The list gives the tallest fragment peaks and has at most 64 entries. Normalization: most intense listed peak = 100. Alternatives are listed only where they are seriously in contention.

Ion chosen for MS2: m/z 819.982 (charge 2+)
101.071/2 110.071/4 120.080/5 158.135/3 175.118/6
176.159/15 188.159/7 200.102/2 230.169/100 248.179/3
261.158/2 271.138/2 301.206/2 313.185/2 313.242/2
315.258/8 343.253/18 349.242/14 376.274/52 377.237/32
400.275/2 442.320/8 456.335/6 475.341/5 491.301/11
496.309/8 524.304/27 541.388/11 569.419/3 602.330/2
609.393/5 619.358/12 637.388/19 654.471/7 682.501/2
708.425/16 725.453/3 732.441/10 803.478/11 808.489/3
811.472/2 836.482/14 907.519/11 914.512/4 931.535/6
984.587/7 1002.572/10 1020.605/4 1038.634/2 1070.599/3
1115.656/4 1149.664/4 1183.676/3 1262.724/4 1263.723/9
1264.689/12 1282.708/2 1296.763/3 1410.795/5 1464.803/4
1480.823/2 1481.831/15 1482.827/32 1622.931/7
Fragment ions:
  376.274 y1
  491.301 y2
  619.358 y3
  732.441 y4
  803.478 y5
  931.535 y6
  1002.572 y7
  1115.656 y8
  1262.724 y9
  377.237 b1
  524.304 b2
  637.388 b3
  708.425 b4
  836.482 b5
  907.519 b6
  1020.605 b7
  602.330 y3-NH3
  914.512 y6-NH3
  349.242 a1
  496.309 a2
  609.393 a3
  808.489 a5
  811.472 precursor-NH3 2+
  200.102 internal AQ
  261.158 internal FL
  271.138 internal AQA
  313.185 internal LAQ
  101.071 Imm-Q
  120.080 Imm-F
  230.169 whole tag
Match: [TMT6plex]-FFLAQALQDK[TMT6plex]
Assignment confidence: 0.99
Modifications: a TMT 6/10/11-plex tag on the N-terminus and a TMT 6/10/11-plex tag on K10
Intensity explained: 64%
Bond coverage: 9 of 9
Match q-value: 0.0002
Observed mass: 1637.949 Da
Order not fixed by the main ion series: none

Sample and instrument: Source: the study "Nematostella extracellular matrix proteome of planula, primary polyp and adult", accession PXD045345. Sample from Nematostella vectensis. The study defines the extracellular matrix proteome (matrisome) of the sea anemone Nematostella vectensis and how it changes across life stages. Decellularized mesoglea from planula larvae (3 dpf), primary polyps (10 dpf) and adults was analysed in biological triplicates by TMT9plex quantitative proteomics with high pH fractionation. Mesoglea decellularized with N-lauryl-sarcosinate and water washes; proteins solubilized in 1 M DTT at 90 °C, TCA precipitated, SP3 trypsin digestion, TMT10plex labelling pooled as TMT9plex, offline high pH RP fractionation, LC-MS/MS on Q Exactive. Cleavage enzyme: trypsin. Analysis was carried out on Q Exactive.